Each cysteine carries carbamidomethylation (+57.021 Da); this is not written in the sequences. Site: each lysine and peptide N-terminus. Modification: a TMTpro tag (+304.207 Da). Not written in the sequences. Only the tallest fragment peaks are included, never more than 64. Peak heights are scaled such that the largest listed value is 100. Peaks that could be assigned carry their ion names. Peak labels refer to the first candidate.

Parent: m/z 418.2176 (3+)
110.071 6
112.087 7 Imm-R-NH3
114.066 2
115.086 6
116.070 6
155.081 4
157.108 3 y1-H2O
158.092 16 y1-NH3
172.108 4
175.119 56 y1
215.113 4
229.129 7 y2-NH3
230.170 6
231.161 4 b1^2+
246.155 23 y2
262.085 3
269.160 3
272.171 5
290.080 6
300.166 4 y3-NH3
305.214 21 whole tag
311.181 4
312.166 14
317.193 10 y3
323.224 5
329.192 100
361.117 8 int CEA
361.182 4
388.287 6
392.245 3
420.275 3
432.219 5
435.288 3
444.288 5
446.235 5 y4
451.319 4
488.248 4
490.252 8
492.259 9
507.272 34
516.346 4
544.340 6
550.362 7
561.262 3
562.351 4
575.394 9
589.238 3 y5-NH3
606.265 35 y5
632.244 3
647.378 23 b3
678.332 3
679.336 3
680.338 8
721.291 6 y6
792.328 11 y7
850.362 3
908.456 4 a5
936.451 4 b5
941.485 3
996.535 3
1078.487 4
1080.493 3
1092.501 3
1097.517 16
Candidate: RAN[+0.9840]CEAAR
How sure: very high
Calculated monoisotopic mass: 1251.6315 Da | Explained intensity: 42% | Bonds covered: 7 of 7 | Measured neutral mass: 1251.631 Da | Order not fixed by the main ion series: none

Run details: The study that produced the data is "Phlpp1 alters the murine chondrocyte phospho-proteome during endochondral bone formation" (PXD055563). Source organism: Mus musculus. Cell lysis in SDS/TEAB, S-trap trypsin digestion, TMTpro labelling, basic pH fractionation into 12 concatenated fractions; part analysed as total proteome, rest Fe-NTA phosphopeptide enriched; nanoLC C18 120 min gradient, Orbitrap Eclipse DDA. The sample: material: chondrocytes; extract: total protein (unenriched); fraction: 12. For digestion, trypsin was used.